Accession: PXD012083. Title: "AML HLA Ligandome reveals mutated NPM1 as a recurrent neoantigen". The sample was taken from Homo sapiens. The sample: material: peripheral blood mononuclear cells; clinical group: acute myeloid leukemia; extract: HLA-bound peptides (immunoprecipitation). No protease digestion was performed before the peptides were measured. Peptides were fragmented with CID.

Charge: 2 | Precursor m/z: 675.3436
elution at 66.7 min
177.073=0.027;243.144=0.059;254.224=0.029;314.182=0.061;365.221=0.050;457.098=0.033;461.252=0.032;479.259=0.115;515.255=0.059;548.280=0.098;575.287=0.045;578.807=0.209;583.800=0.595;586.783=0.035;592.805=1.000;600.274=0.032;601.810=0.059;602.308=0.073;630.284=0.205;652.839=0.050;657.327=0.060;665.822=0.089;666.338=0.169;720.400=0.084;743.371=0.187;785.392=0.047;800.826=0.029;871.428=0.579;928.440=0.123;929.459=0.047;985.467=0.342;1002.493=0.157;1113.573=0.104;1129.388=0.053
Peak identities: y3 +KAF at 365.221; y5 +GG at 479.259; y7 +LQ at 720.400; b4 at 515.255; b5 +D at 630.284; b6 +L at 743.371; b7 +Q at 871.428; b8 +G at 928.440; b9 +G at 985.467; b10 +K at 1113.573; b11 2+ +A at 592.805; y11-H2O 2+ at 601.810; y11-NH3 2+ at 602.308; b10-H2O 2+ at 548.280; b11-H2O 2+ at 583.800; parent-H2O 2+ at 666.338; int. GGK at 243.144; int. GGKA at 314.182
Peptide call: [Acetyl]-SQTRDLQGGKAF
Match confidence: 0.99
Other possibilities: none close
Modifications: acetylation on the N-terminus
Chemical formula: C57H92N18O20
Monoisotopic mass: 1348.6735 Da
Precursor error: -0.7 ppm
Bonds covered: 8 of 11
Protein match: Allograft inflammatory factor 1 (AIF1, P55008)
Protein positions: 2-13
Organism: Homo sapiens
Measured neutral mass: 1348.673 Da
Order not fixed by the main ion series: S1-R4